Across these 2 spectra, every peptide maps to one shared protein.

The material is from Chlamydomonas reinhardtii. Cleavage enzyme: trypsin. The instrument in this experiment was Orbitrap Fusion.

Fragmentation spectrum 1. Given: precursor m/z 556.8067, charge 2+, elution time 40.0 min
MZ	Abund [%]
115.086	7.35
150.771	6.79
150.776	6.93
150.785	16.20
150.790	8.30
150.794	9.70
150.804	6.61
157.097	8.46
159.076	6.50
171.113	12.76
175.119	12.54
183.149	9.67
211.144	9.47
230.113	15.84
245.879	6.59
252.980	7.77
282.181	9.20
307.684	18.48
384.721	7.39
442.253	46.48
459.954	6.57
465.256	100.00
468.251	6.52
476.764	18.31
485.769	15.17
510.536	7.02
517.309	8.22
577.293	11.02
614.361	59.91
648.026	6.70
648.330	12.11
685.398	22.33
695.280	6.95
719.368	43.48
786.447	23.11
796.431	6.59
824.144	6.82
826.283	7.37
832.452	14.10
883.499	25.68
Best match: AASPTAPTLQR
Confidence in the match: firm, 99%
Alternatives: none close
Fragment ions: 175.119 y1+, 517.309 y4+, 614.361 y5+, 307.684 y5++, 685.398 y6+, 786.447 y7+, 883.499 y8+, 442.253 y8++, 485.769 y9++, 230.113 b3+, 384.721 y7-H2O++, 476.764 y9-H2O++, 115.086 a2+, 159.076 int(AS)

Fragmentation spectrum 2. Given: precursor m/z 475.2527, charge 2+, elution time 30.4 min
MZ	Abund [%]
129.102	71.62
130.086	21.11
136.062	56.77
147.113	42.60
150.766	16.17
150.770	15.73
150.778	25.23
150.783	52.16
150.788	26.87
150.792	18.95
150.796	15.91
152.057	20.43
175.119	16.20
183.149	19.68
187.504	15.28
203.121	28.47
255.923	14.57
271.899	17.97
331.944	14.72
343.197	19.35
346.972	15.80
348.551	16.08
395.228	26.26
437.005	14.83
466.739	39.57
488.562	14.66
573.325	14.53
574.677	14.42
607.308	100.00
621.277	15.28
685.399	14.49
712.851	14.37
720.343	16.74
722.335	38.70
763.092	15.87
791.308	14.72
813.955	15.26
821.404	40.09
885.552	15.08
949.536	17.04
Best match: KVDPDTFK
Confidence in the match: firm, 99%
Alternatives: none close
Fragment ions: 147.113 y1+, 395.228 y3+, 607.308 y5+, 722.335 y6+, 821.404 y7+, 343.197 b3+, 129.102 y1-H2O+, 130.086 y1-NH3+, 466.739 precursor-NH3++

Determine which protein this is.
Peptidase M11 gametolysin domain-containing protein (CHLRE_06g278164v5, A0A2K3DP22).

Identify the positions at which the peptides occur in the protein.
AASPTAPTLQR (235-245), KVDPDTFK (306-313).

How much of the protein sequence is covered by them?
That is 19 of 674 residues, so 3%.